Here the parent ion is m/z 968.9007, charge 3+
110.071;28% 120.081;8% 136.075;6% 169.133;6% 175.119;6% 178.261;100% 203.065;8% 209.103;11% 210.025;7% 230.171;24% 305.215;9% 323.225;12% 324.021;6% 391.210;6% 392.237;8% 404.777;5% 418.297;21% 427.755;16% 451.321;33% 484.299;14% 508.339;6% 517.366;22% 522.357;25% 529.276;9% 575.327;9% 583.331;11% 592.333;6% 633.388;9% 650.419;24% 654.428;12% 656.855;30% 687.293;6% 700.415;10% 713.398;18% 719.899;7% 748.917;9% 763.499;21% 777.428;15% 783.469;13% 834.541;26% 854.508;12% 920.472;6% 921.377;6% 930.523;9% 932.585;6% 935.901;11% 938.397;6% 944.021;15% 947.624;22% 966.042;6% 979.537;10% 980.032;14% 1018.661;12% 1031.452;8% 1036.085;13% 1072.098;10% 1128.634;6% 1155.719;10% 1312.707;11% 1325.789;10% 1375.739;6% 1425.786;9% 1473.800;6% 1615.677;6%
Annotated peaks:
  451.321 y1
  522.357 y2
  650.419 y3
  763.499 y4
  834.541 y5
  947.624 y6
  1018.661 y7
  1155.719 y8
  418.297 b1
  517.366 b2
  654.428 b3
  783.469 b4
  392.237 b4^2
  854.508 b5
  427.755 b5^2
  484.299 b6^2
  592.333 b8^2
  1312.707 b9
  656.855 b9^2
  1425.786 b10
  713.398 b10^2
  748.917 b11^2
  777.428 b12^2
  944.021 b15^2
  979.537 b16^2
  1036.085 b17^2
  633.388 y3-NH3
  583.331 b8-H2O^2
  209.103 int(HA)
  391.210 int(GPVH)
  110.071 H immonium
  305.215 tag ion
  980.032 b16^2 13C
Top candidate: [+304.2071]-LVHEALSEELAGPVHALAIQAK[+304.2071] - 99%
Error: +2.5 ppm | Bond coverage: 19 of 21 | Measured neutral mass: 2903.680 Da | Residues whose order the peaks leave open: S7-E8, P13-V14

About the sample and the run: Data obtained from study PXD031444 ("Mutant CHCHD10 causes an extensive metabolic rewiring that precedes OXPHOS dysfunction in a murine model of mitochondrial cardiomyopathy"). Sample species: Mus musculus. Recorded for this sample: material: heart. Proteolytic enzyme: trypsin. The peptide ions were fragmented by HCD; the mass spectrometer was Orbitrap Fusion Lumos.